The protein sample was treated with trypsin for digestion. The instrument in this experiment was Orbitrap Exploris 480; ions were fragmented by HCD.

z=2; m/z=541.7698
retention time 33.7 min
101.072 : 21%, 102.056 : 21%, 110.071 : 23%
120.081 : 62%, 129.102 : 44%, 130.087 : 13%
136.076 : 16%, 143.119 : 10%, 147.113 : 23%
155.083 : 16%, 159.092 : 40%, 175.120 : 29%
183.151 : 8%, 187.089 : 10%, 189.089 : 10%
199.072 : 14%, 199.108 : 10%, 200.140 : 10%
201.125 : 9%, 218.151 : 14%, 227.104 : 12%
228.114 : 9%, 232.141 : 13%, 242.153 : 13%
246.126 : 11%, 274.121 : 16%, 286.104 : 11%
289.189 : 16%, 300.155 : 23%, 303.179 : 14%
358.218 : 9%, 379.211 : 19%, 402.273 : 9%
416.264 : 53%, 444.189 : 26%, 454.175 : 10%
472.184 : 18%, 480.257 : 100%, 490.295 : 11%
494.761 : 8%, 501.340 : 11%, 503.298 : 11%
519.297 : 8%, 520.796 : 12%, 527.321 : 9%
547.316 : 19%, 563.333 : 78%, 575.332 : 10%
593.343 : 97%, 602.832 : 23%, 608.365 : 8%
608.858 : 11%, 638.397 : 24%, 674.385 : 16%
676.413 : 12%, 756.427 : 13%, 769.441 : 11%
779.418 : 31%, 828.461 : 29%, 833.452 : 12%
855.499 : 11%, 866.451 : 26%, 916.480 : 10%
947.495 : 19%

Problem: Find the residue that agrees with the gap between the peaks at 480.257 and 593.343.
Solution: The step is 113.086; leucine or isoleucine (L/I) has residue mass 113.084 and matches it.

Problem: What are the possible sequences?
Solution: ESSWLTFGR
ID confidence: 99%
Competing matches: none close

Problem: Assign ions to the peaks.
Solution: 175.120 -> y1+; 232.141 -> y2+; 379.211 -> y3+; 480.257 -> y4+; 593.343 -> y5+; 779.418 -> y6+; 866.451 -> y7+; 575.332 -> y5-H2O+; 199.072 -> b2-H2O+; 286.104 -> b3-H2O+; 472.184 -> b4-H2O+; 102.056 -> a1+; 189.089 -> a2+; 120.081 -> immonium F; 159.092 -> immonium W

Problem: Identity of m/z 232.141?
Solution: The identity of the m/z 232.141 peak is y2+: the last 2 residues (GR), charge 1+.